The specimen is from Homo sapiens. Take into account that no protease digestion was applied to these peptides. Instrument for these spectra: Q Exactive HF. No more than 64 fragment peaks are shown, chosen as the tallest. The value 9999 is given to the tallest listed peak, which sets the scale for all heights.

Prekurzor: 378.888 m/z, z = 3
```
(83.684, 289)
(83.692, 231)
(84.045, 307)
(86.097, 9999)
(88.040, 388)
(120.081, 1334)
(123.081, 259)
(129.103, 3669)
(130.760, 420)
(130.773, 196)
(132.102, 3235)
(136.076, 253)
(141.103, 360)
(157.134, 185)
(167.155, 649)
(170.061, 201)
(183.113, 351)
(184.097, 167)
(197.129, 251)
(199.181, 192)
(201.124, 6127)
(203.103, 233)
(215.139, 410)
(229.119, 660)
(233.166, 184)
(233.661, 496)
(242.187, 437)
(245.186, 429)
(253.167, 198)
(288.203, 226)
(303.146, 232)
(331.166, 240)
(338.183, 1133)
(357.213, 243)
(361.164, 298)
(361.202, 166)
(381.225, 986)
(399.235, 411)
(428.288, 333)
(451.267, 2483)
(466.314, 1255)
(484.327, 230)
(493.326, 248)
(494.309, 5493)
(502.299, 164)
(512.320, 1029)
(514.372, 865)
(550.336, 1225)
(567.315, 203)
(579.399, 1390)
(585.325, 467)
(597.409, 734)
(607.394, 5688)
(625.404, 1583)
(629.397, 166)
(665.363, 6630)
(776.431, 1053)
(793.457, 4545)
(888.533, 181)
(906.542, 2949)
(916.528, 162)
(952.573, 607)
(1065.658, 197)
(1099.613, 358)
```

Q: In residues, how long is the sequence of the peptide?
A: 9 amino acid residues.

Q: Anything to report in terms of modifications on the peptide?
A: No modifications to list.

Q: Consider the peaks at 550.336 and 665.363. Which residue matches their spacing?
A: The residue matching the gap of 115.027 is aspartate (D), residue mass 115.027.

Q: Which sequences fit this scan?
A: DLIKDVLRY, probability 99%

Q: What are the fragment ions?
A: Imm-L/I at 86.097, a1 at 88.040, Imm-Y at 136.076, a2 at 201.124, b2 at 229.119, int. IK at 242.187, y2 at 338.183, int. IKD at 357.213, y3 at 451.267, y4 at 550.336, b5-H2O at 567.315, b5 at 585.325, y5 at 665.363, y6-NH3 at 776.431, y6 at 793.457, y7-H2O at 888.533, y7 at 906.542